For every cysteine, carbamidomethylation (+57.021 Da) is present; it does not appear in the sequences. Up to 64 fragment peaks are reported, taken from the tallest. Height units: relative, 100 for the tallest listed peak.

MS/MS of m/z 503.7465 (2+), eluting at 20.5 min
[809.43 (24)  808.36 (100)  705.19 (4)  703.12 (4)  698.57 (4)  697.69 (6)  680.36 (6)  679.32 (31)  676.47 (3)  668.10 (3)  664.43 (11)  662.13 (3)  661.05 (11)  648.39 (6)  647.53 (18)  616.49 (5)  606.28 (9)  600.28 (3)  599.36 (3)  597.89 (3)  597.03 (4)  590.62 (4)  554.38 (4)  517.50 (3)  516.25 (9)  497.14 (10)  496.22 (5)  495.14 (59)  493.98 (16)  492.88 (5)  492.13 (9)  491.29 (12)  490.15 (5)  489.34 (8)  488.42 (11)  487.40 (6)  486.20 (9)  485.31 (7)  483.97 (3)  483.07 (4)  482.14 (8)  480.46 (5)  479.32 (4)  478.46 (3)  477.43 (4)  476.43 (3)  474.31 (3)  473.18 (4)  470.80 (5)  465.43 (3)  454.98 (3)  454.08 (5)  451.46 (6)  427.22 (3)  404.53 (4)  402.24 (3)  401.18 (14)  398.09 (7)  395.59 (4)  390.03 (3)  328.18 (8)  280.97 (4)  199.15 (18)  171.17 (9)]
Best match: VVEYDPER (firm)
Mods: none | Elemental formula: C44H67N11O16 | Monoisotopic mass: 1005.4767 Da | Explained intensity: 53% | Protein: H/ACA ribonucleoprotein complex subunit DKC1 (Dkc1, P40615) | Residues: 205-212 | Order not shown by the fragments: P6-R8
Peaks accounted for: {"171.17": "a2+", "199.15": "b2+", "328.18": "b3+", "401.18": "y3+", "402.24": "y3+ iso1", "473.18": "b4-H2O+", "491.29": "b4+", "495.14": "precursor-H2O++", "516.25": "y4+", "606.28": "b5+", "679.32": "y5+", "680.36": "y5+ iso1", "808.36": "y6+", "809.43": "y6+ iso1"}

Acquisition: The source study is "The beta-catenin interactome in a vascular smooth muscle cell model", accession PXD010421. The sample originates from Rattus norvegicus. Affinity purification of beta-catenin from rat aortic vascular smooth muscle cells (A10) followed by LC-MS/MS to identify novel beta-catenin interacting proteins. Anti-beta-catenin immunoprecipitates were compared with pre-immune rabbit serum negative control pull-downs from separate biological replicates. Sample conditions: strain: A10 (ATCC CRL-1476); material: aortic vascular smooth muscle cells; medium: high glucose DMEM with 10% fetal bovine serum; treatment: anti-beta-catenin antibody pull-down; extract: immunoprecipitate eluate. The peptides result from digestion with trypsin. MS/MS on LTQ Orbitrap Elite, fragmentation by CID. Low-resolution MS/MS; allow 0.5 m/z on fragment masses.